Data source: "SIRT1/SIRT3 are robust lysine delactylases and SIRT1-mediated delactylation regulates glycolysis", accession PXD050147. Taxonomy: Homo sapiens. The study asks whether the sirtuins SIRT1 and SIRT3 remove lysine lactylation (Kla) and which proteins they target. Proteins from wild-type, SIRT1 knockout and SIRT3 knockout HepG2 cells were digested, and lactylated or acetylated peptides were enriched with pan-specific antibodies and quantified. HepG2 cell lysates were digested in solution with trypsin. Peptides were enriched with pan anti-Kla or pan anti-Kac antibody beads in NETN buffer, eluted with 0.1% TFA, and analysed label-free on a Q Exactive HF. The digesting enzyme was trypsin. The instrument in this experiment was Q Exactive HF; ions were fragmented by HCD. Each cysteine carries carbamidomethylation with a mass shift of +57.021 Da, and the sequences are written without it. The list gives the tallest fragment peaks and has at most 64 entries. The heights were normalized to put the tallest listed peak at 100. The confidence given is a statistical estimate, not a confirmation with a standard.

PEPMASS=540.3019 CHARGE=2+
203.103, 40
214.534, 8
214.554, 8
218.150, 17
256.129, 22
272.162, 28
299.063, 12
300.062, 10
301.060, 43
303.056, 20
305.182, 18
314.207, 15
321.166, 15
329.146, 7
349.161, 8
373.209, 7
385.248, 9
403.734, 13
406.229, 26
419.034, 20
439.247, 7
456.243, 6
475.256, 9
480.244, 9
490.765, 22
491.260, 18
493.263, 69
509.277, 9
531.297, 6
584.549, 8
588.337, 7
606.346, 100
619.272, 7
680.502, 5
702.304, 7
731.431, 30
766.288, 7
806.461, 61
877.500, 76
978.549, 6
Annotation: y2 at 218.150; y3 at 305.182; y4 at 406.229; y5 at 493.263; y6 at 606.346; y7 at 806.461; y7++ at 403.734; y8 at 877.500; y9 at 978.549; b2 at 203.103; y5-H2O at 475.256; y6-H2O at 588.337; b3-H2O at 256.129; b4-H2O at 456.243; precursor-H2O++ at 531.297; internal AK(lac) at 272.162; internal K(lac)L at 314.207; internal TAK(lac) at 373.209
Top hit: TTAK(lac)LSTSAK
Est. probability: 0.90
Not ruled out: n/a
Elemental formula: C45H82N12O18; Theoretical neutral mass: 1078.5870 Da; Explained intensity: 64%; Species: Homo sapiens